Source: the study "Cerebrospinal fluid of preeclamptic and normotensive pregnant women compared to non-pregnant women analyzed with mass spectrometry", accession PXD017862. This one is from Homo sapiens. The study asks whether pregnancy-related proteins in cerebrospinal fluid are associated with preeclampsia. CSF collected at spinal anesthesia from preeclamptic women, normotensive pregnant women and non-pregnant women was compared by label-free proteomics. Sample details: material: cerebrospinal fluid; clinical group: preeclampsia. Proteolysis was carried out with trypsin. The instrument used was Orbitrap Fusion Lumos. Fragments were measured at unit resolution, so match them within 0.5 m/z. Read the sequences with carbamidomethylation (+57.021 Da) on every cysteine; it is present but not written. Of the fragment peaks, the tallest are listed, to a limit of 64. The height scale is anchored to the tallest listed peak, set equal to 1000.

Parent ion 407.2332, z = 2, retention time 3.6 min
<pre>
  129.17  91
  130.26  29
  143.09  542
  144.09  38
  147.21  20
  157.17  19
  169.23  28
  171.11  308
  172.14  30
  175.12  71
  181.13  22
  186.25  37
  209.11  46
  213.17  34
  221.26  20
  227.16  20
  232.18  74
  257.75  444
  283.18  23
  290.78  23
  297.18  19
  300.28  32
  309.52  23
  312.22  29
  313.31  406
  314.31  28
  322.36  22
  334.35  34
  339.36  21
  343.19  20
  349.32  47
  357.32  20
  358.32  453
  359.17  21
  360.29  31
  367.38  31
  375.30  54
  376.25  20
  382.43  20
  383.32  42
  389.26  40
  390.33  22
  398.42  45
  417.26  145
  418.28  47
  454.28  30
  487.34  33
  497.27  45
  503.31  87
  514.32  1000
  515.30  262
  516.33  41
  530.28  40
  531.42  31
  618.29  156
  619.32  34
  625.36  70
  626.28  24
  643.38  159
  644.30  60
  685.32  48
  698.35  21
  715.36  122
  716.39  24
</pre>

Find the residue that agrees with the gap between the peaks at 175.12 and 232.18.
That is a gap of 57.06, so it matches glycine (G) (residue mass 57.02).

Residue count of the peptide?
The peptide is 8 residues long.

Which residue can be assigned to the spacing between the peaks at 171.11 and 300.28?
They sit 129.17 apart, and that matches glutamate (E) (residue mass 129.04).

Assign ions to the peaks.
a2 143.09, b2 171.11, y1 175.12, y2 232.18, y5^2+ 257.75, b3 300.28, y6-H2O^2+ 313.31, y3-NH3 343.19, y3 360.29, y4 417.26, y4 M+1 418.28, b5 454.28, y5-NH3 497.27, y5 514.32, y5 M+1 515.30, y6-H2O 625.36, y6 643.38, y6 M+1 644.30

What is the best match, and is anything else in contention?
GLEPGKGR
ID confidence: 99%

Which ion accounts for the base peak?
That peak, m/z 514.32, is y5: the last 5 residues (PGKGR), charge 1+.

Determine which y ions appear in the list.
y1, y2, y3, y4, y5 and y6.